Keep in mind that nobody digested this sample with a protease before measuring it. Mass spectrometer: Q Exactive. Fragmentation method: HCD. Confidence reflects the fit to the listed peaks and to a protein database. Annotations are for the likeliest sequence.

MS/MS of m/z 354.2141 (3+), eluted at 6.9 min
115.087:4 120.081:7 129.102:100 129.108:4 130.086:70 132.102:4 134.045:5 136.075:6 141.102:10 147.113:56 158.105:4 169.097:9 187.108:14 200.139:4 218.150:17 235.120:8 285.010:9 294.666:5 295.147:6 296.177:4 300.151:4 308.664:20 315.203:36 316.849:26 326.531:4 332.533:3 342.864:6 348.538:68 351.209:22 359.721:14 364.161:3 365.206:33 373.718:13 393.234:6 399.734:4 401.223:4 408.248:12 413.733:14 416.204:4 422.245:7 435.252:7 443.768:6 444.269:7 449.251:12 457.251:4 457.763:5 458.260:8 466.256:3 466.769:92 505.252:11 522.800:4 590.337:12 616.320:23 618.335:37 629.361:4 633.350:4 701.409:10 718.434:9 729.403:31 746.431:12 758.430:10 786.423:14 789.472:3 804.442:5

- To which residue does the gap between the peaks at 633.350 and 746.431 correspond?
  The gap amounts to 113.081; the matching residue is leucine or isoleucine (L/I) at residue mass 113.084.

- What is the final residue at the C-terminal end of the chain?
  K (lysine).

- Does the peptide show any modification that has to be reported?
  No modification to report.

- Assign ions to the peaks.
  y1 = 147.11; y2 = 218.15; y3 = 315.20; y3^2 = 158.11; y6 = 629.36; y7^2 = 393.23; y8^2 = 466.77; b5 = 633.35; b6 = 746.43; b6^2 = 373.72; b7^2 = 422.25; b8^2 = 457.76; y1-H2O = 129.10; y1-NH3 = 130.09; y2-H2O = 200.14; y8-NH3^2 = 458.26; b5-NH3 = 616.32; b5-NH3^2 = 308.66; b6-NH3 = 729.40; b6-NH3^2 = 365.21; b7-NH3^2 = 413.73; b8-NH3^2 = 449.25; a6 = 718.43; prec-NH3^3 = 348.54; int. PA-CO = 141.10; int. PA = 169.10; int. FRSN = 505.25; Imm-F = 120.08

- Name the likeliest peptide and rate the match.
  KFRSNLPAK (very high)

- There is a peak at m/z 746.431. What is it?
  The peak at m/z 746.431 comes from b6, that is, the first 6 residues (KFRSNL), charge 1+.

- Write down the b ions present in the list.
  b5, b6, b7 and b8.